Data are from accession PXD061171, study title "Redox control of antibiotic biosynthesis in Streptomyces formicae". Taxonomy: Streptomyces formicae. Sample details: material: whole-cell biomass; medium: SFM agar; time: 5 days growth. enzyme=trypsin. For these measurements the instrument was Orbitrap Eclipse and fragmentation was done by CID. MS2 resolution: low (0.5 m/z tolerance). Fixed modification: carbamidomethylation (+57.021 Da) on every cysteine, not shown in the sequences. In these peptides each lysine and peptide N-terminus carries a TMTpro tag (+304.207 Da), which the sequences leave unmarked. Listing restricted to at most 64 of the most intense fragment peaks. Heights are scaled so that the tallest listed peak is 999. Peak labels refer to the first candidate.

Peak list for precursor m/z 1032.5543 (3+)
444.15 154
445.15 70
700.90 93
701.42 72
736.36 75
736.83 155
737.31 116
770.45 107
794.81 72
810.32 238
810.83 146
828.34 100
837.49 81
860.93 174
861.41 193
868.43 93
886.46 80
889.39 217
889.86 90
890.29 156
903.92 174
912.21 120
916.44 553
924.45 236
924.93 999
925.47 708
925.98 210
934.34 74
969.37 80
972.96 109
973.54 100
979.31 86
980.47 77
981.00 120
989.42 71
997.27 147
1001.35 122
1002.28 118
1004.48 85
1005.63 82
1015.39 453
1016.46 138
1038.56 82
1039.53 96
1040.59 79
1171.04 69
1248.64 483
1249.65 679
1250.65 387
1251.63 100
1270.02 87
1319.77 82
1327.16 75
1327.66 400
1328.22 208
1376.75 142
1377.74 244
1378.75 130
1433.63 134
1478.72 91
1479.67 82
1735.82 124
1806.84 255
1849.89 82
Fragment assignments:
ion	m/z
y4	444.15
y8	828.34
y10	1038.56
y12	1248.64
y13	1319.77
y14	1376.75
y25 2+	1270.02
b4	770.45
b10 2+	700.90
b11 2+	736.83
b13 2+	860.93
b14 2+	889.39
b15 2+	924.93
b16 2+	972.96
b23 2+	1327.16
y8-H2O or b12 2+	810.32
Suggested sequence: RPPDPADYLAAFTGAPLPLAVVDPDGR
Match probability: 0.90
Formula: C135[13C]7H220N34[15N]2O41
Intensity explained: 29%
Cleavages seen: 11 of 26
Species: Streptomyces formicae